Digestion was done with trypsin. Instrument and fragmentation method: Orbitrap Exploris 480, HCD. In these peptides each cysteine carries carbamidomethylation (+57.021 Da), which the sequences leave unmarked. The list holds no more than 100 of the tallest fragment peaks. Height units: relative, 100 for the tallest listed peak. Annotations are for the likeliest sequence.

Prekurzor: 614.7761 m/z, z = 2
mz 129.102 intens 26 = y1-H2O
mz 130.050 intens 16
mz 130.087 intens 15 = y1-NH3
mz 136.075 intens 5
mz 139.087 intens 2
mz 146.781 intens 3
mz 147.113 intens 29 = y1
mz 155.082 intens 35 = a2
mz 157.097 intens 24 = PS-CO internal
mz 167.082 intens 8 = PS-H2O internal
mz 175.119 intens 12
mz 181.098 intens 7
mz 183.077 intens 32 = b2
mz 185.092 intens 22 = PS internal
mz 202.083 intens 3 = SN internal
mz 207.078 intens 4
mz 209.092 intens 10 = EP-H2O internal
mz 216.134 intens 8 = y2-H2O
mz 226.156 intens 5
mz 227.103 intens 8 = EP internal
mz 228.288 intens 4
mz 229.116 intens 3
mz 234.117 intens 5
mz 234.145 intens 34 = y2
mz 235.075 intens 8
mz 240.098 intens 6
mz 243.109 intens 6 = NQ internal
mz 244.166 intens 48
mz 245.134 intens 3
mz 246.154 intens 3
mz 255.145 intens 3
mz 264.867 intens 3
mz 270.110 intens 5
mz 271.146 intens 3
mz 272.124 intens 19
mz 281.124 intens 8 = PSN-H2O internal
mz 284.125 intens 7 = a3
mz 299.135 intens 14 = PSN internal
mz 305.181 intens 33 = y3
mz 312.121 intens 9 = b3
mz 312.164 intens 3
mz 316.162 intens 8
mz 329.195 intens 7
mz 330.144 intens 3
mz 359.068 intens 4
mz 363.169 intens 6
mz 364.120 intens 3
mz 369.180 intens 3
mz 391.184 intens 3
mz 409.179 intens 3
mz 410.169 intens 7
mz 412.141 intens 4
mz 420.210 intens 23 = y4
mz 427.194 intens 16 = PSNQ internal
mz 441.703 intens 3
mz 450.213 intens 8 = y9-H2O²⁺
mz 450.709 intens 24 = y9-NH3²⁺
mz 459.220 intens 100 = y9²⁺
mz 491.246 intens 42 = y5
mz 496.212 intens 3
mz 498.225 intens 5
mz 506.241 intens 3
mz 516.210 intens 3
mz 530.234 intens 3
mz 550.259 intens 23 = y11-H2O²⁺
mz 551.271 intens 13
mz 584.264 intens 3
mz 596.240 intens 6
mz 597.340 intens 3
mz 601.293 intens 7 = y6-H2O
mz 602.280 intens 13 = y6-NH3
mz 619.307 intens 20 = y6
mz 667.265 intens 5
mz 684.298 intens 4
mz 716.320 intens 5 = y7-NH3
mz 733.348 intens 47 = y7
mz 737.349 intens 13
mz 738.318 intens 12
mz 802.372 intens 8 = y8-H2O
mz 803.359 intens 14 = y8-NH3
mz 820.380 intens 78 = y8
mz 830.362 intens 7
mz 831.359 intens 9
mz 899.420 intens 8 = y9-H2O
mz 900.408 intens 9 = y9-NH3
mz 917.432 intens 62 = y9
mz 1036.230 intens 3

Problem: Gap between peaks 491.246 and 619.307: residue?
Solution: Gap: 128.061 | Match: glutamine (Q) | Residue mass: 128.059

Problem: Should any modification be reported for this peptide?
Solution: Yes, cyclisation to pyroglutamate on the N-terminus.

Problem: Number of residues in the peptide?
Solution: It has 12 residues.

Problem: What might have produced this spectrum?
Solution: (-17.03)-QAEPSNQADASK
ID confidence: 99%

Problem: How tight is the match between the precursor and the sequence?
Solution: The computed m/z is 614.7757; the error is therefore +0.7 ppm.

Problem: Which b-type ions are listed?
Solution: b2 and b3.

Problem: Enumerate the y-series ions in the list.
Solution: y1, y2, y3, y4, y5, y6, y7, y8 and y9.